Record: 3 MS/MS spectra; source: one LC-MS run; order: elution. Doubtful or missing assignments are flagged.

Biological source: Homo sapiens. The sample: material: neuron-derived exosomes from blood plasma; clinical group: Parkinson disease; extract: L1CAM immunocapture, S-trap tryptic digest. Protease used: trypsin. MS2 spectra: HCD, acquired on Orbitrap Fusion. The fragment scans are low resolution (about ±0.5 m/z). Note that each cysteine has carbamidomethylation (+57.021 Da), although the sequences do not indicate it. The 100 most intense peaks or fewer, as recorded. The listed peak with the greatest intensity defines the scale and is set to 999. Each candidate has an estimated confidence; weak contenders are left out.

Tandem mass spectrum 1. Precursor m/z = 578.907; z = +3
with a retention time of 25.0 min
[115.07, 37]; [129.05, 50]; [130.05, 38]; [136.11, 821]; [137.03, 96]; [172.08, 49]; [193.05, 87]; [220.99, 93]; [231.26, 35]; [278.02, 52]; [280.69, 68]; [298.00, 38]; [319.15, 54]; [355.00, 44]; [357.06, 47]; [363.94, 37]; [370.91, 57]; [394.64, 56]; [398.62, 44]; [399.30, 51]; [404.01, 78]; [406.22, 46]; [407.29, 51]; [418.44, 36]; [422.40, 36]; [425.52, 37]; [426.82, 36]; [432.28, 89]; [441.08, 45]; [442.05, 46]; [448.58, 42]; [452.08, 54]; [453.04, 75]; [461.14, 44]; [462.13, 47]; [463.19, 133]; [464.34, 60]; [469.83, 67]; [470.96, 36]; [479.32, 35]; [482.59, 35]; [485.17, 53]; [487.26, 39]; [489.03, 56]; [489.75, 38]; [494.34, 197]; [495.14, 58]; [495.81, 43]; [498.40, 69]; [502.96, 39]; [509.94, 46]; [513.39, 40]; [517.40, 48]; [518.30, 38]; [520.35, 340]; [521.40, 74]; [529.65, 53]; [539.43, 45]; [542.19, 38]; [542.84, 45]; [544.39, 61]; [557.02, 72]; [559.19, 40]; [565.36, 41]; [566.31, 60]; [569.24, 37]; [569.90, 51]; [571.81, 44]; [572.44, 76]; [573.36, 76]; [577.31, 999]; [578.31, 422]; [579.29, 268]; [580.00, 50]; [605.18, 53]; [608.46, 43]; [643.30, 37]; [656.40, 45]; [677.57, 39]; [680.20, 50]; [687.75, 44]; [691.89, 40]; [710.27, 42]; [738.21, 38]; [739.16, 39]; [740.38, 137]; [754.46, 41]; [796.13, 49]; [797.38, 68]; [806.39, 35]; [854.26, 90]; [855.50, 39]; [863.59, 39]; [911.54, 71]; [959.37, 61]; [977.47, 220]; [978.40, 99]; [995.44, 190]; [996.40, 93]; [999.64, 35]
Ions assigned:
y(3) +GSR 319.15
y(4) +S 406.22
y(5) +G 463.19
y(6) +G 520.35
y(8) +YG 740.38
y(9) +G 797.38
y(10) +G 854.26
y(11) +G 911.54
y(14)^2+ +GGS 557.02
b(7) 566.31
b(13)^2+ 469.83
b(14) +G 995.44
b(14)^2+ 498.40
b(12)-H2O^2+ 432.28
b(14)-H2O 977.47
imm(Y) 136.11
y(6) isotope 521.40
b(14)-H2O isotope 978.40
b(14) isotope 996.40
What it could be:
  GSGGSYGGGGSGGGYGGGSGSR 0.99
Elemental formula: C67H99N25O30; Source protein: Keratin, type I cytoskeletal 9 (KRT9, P35527); Protein's organism: Homo sapiens

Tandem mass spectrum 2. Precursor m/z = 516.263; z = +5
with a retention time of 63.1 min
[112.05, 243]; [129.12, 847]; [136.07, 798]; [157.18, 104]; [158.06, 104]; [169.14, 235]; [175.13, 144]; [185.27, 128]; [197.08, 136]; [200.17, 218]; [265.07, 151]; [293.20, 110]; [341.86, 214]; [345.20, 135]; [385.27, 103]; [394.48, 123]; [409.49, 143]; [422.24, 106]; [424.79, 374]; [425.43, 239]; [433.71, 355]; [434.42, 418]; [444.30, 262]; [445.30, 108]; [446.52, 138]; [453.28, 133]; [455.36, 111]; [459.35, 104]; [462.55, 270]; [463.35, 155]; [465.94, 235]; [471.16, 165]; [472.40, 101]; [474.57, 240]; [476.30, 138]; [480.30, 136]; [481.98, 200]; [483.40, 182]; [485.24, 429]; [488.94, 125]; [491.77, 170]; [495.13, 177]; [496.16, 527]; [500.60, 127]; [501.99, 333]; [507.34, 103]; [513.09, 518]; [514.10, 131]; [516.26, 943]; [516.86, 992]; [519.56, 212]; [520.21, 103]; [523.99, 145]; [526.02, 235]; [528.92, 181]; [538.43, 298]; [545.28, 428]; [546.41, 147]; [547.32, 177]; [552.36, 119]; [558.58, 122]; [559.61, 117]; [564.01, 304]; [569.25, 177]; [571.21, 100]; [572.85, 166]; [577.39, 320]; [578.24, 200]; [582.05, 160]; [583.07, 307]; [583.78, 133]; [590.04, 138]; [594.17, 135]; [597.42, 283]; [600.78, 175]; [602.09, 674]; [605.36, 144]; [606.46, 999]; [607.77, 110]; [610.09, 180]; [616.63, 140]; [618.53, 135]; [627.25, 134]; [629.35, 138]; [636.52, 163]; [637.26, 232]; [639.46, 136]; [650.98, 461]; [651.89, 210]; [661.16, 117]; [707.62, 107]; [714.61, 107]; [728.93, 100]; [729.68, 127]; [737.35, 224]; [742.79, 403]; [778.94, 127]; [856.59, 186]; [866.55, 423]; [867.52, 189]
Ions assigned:
y(1) +R 175.13
y(3) +VA 345.20
y(4) +V 444.30
y(5) +T 545.28
y(8) +PSH 866.55
y(8)^2+ 433.71
y(11)^2+ +AQV 583.07
y(12)^2+ +L 639.46
y(15)^3+ +DCH 564.01
b(5) 569.25
b(10)^2+ 650.98
b(12)^2+ +LA 742.79
b(14)^2+ +QV 856.59
b(4)-H2O 422.24
imm(Y) 136.07
y(4) isotope 445.30
y(5) isotope 546.41
y(8) isotope 867.52
What it could be:
  KPVDEYK(fo)DCHLAQVPSHTVVAR 0.30
  (fo)-KPVDEYKDCHLAQVPSHTVVAR 0.05
The peaks do not settle the modification site.

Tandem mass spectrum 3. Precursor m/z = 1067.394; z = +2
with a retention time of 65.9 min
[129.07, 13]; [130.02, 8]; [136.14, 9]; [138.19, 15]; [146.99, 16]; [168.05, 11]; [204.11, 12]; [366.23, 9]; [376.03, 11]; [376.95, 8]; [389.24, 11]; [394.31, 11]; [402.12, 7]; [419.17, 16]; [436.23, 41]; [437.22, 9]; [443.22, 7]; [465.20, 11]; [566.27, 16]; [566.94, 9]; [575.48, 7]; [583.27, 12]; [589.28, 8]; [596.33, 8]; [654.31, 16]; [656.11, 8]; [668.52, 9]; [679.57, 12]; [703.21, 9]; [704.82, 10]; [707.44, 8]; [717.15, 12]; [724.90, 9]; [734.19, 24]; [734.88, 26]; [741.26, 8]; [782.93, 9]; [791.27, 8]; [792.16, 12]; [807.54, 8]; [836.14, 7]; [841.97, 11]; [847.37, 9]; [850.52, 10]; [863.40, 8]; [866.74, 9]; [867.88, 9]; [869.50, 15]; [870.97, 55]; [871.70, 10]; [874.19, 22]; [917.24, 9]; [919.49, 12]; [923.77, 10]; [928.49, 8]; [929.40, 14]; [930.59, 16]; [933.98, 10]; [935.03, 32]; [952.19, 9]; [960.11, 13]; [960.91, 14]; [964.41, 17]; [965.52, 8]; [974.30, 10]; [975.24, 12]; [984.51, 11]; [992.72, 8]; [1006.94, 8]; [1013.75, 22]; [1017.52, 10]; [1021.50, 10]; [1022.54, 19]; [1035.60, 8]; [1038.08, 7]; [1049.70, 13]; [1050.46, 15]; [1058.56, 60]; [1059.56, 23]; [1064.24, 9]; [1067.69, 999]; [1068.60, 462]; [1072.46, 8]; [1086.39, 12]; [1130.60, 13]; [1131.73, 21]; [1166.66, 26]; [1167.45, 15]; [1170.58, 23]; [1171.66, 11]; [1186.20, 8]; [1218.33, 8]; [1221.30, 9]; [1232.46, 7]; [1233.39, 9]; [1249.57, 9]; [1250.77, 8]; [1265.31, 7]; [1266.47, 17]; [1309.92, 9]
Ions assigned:
y(3) +CEK 436.23
y(4) +F 583.27
y(5) +A 654.31
y(7) +SQ 869.50
y(8) +D 984.51
y(10) +GE 1170.58
y(12)^2+ +CH 734.19
y(15)^2+ +ASD 870.97
y(16)^2+ +D 928.49
b(3) +(fo)-YSD 394.31
b(4) +A 465.20
b(8) 964.41
y(3)-NH3 419.17
y(4)-NH3 566.27
a(3) 366.23
parent-H2O^2+ 1058.56
imm(Y) 136.14
b(8) isotope 965.52
y(10) isotope 1171.66
What it could be:
  (fo)-YSDASDCHGEDSQAFCEK 0.75
  YS(fo)DASDCHGEDSQAFCEK 0.15
The peaks do not settle the modification site.
Source protein: Alpha-2-macroglobulin (A2M, P01023); Protein's organism: Homo sapiens